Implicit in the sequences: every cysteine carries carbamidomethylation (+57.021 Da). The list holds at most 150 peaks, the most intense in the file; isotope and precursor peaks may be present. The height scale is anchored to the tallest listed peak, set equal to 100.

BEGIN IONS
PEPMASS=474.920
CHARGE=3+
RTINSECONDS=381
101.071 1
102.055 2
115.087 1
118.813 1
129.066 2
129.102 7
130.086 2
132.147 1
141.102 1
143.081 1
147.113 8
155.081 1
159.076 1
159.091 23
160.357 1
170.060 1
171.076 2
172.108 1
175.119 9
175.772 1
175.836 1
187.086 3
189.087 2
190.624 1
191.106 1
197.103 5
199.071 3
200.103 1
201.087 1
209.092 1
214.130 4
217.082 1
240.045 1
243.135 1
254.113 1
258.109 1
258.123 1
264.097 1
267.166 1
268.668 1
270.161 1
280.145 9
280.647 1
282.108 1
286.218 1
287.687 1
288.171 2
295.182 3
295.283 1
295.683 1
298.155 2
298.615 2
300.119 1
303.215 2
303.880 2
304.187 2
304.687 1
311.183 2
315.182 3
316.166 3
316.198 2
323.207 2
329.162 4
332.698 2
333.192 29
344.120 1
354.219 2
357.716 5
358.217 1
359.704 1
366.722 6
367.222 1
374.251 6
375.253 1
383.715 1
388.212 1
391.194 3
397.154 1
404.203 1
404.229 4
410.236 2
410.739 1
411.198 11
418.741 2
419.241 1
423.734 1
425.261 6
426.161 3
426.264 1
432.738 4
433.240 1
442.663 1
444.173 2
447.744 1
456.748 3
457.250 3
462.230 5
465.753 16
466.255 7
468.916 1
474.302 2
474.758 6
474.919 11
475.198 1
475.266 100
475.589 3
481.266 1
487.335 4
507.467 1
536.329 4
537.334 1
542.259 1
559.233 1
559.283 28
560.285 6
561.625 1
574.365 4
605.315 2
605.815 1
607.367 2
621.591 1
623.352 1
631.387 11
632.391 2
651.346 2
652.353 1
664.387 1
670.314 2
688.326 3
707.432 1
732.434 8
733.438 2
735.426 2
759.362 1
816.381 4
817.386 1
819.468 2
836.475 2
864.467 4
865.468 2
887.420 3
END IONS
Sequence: GRPPKAGAEPASER
Estimated probability: 99%
Formula: C59H99N21O20 | Theoretical neutral mass: 1421.7375 Da | Backbone bonds with an ion: 10 of 13 | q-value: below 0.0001 | Order not shown by the fragments: G1-R2, P4-K5, S12-E13
Labelled peaks:
| m/z | ion |
|---|---|
| 102.06 | imm E |
| 175.12 | y1 |
| 197.10 | b2-17 |
| 200.10 | int AGA |
| 214.13 | b2 |
| 258.11 | int GAE |
| 268.67 | b5(2+) |
| 280.15 | y5(2+) |
| 280.65 | y5(2+) isotope |
| 295.18 | b6-18(2+) |
| 295.68 | b6-18(2+) isotope |
| 304.19 | b6(2+) |
| 304.69 | b6(2+) isotope |
| 311.18 | b3 |
| 323.21 | int PPK |
| 332.70 | b7(2+) |
| 359.70 | b8-17(2+) |
| 391.19 | y3 |
| 423.73 | b9-18(2+) |
| 432.74 | b9(2+) |
| 433.24 | b9(2+) isotope |
| 462.23 | y4 |
| 468.92 | precursor-18(3+) |
| 474.92 | precursor(3+) |
| 481.27 | b10(2+) |
| 536.33 | b5 |
| 537.33 | b5 isotope |
| 542.26 | y5-17 |
| 559.28 | y5 |
| 560.29 | y5 isotope |
| 605.32 | y12(2+) |
| 605.82 | y12(2+) isotope |
| 607.37 | b6 |
| 664.39 | b7 |
| 670.31 | y6-18 |
| 688.33 | y6 |
| 707.43 | a8 |
| 735.43 | b8 |
| 759.36 | y7 |
| 816.38 | y8 |
| 817.39 | y8 isotope |
| 836.48 | a9 |
| 864.47 | b9 |
| 865.47 | b9 isotope |
| 887.42 | y9 |

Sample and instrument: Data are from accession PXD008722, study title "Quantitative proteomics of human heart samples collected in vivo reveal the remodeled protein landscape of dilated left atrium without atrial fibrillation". Organism of origin: Homo sapiens. Experimental condition: material: right atrium biopsy; clinical group: mitral valve regurgitation; fraction: 5. Digestion: trypsin. The instrument in this experiment was Q Exactive; ions were fragmented by HCD.